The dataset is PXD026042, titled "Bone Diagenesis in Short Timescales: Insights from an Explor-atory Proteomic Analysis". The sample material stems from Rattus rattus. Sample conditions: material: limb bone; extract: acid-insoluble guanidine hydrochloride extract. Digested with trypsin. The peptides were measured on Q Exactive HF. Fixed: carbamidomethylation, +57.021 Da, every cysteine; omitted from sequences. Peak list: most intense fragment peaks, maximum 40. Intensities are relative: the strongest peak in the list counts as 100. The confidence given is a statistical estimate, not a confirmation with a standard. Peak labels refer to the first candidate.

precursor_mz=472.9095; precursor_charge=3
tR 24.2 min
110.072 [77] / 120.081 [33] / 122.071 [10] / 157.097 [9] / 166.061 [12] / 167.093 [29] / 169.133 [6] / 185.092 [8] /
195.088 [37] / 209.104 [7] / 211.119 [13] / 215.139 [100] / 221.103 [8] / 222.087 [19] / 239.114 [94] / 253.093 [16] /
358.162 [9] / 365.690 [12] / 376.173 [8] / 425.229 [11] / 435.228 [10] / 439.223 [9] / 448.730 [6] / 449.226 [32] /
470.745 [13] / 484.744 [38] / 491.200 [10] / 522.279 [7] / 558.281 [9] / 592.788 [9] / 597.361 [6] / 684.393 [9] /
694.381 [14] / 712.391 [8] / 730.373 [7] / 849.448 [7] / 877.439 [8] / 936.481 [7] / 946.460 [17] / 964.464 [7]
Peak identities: {"immonium H": 110.072, "immonium F": 120.081, "internal SP-CO": 157.097, "internal SP": 185.092, "internal HA": 209.104, "a2": 211.119, "y2": 215.139, "b2-H2O": 221.103, "b2": 239.114, "internal HD": 253.093, "b3-H2O": 358.162, "b3": 376.173, "b7++": 449.226, "b8++": 484.744, "b4": 491.200, "internal HDLR": 522.279, "b9++": 558.281, "b10-H2O++": 592.788}
Ranked matches:
#1 THHDLRHAFSPV, very strong
Mods: none | Monoisotopic mass: 1415.7058 Da | Error: +0.6 ppm | Intensity explained: 65% | Backbone bonds with an ion: 7 of 11 | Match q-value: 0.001 | Peptide ends: one end was not made by the enzyme